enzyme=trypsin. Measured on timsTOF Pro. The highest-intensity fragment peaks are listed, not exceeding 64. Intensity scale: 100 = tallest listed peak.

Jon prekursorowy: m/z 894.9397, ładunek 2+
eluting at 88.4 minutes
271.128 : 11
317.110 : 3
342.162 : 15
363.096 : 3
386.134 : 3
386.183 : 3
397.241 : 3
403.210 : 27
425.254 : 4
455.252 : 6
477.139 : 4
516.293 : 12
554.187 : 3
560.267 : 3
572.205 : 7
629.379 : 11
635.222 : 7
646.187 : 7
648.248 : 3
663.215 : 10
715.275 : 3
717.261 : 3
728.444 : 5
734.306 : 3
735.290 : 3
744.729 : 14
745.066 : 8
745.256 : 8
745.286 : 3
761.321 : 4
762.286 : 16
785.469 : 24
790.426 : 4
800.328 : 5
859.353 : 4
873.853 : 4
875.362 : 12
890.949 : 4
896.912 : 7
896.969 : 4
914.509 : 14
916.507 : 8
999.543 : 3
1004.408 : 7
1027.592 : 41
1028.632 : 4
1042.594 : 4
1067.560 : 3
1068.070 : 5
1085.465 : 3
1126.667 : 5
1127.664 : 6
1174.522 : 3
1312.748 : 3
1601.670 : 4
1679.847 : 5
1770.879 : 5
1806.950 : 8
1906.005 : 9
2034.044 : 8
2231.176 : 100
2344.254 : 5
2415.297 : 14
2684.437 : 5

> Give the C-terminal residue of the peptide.
Arginine, symbol R.

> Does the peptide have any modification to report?
Yes; carbamidomethylation on C4.

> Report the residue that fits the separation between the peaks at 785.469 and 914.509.
The observed gap, 129.040, agrees with the residue mass of glutamate (E), 129.043.

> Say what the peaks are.
403.210 (y3) | 516.293 (y4) | 629.379 (y5) | 728.444 (y6) | 785.469 (y7) | 914.509 (y8) | 1027.592 (y9) | 1126.667 (y10) | 1312.748 (y11) | 317.110 (b3) | 477.139 (b4) | 663.215 (b5) | 762.286 (b6) | 875.362 (b7) | 1004.408 (b8) | 386.183 (y3-NH3) | 646.187 (b5-NH3) | 745.256 (b6-NH3) | 635.222 (a5) | 363.096 (SDC(cam) internal) | 1127.664 (y10 13C)

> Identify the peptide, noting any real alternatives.
NSDC(cam)WVLEGVIIPMR (0.99)

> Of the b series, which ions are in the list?
b3, b4, b5, b6, b7 and b8.